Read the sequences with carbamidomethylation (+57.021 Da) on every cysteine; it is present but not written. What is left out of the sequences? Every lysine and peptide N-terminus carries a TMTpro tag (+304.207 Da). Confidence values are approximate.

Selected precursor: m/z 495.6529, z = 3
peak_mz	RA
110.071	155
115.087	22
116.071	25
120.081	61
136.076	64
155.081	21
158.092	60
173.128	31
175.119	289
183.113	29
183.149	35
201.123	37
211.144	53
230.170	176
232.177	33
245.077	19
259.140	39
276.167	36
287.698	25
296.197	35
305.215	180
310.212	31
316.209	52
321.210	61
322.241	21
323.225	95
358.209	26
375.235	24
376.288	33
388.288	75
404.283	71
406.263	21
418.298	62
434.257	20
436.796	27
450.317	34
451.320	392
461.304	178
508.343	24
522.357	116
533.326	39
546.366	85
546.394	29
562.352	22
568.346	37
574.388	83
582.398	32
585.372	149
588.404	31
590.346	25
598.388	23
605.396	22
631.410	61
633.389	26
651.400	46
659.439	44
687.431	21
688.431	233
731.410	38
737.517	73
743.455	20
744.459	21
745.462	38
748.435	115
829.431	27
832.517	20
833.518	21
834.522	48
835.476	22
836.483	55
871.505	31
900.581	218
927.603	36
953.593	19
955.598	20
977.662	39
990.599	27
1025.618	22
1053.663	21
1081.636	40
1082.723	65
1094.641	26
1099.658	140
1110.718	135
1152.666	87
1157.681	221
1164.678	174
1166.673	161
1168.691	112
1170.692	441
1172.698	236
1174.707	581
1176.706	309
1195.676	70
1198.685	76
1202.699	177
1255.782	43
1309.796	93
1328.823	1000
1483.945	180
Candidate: KYPLVTR [0.90]
PTMs: only the fixed ones; Formula: C57[13C]14H119N13[15N]4O16; Calculated mass: 1483.9372 Da; Error: -0.2 ppm; Backbone bonds with an ion: 5 of 6; Precursor neutral mass: 1483.937 Da
Fragment assignments:
136.076,Imm-Y
158.092,y1-NH3
175.119,y1
259.140,y2-NH3
276.167,y2
305.215,cleaved tag
358.209,y3-NH3
375.235,y3
568.346,y5-NH3
585.372,y5
605.396,b5^2
731.410,y6-NH3
737.517,b1
748.435,y6
900.581,b2
1082.723,a4
1110.718,b4

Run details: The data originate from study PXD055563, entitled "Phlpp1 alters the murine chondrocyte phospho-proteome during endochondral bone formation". This one is from Mus musculus. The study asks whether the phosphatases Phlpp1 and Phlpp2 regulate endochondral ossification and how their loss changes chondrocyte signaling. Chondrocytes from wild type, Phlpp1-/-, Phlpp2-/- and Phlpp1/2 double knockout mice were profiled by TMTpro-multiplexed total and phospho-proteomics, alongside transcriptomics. The sample: material: chondrocytes; extract: total protein (unenriched); fraction: 08. Digestion protease: trypsin. The instrument used was Orbitrap Fusion Lumos.